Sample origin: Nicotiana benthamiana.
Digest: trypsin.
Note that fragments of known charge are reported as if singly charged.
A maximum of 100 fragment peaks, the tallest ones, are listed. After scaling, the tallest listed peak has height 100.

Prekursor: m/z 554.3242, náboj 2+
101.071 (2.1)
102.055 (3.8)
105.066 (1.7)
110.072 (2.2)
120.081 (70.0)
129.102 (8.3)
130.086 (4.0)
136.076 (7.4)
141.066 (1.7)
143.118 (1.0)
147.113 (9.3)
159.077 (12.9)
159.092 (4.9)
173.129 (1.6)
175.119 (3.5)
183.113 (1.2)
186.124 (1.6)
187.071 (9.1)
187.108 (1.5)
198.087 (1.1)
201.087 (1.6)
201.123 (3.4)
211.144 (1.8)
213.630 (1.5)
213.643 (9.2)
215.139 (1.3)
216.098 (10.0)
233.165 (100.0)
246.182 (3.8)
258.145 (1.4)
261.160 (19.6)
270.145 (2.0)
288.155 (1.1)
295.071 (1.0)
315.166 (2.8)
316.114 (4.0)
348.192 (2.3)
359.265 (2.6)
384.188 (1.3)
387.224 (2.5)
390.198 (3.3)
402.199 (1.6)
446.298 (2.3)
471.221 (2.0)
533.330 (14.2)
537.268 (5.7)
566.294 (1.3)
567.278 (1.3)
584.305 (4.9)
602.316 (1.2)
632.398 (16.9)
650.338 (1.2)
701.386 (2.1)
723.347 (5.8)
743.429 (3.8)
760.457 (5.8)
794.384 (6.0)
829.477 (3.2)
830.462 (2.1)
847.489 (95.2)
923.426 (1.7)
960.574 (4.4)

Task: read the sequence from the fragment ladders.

The precursor's neutral mass is 1106.634 Da, given m/z 554.3242 and charge 2+.

The y ladder begins at 19.018 (water plus a proton) and is read from the C-terminus:
y1 147.113: +128.095 = K
y2 246.182: +99.069 = V
y3 359.265: +113.083 = L/I
y4 446.298: +87.033 = S
y5 533.330: +87.032 = S
y6 632.398: +99.068 = V
y7 760.457: +128.059 = Q
y8 847.489: +87.032 = S
y9 960.574: +113.085 = L/I
Last y -> MH+ (whole peptide): 147.07 = F

From the N-terminus, the b series, with one proton (1.007) as its origin:
b2 261.160: +260.153 = a gap, perhaps F + L/I
b3 348.192: +87.032 = S

The matching peptide is FISQVSSLVK; 1106.634 Da is its calculated mass. The ladders do not distinguish L from I.

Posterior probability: 0.99
Fragment ions: {"imm(Q)": 101.071, "imm(F)": 120.081, "y1-H2O": 129.102, "y1-NH3": 130.086, "y1": 147.113, "int(IS-CO)": 173.129, "int(IS-H2O)": 183.113, "int(VS)": 187.108, "int(SQ-H2O)": 198.087, "int(IS)": 201.123, "int(SQ)": 216.098, "a2": 233.165, "y2": 246.182, "b2": 261.160, "int(SSL-H2O)": 270.145, "int(SSL)": 288.155, "int(SQV)": 315.166, "b3": 348.192, "y3": 359.265, "int(VSSL)": 387.224, "int(SQVS)": 402.199, "y4": 446.298, "y5": 533.330, "y6": 632.398, "y7-NH3": 743.429, "y7": 760.457, "y8-H2O": 829.477, "y8-NH3": 830.462, "y8": 847.489, "y9": 960.574}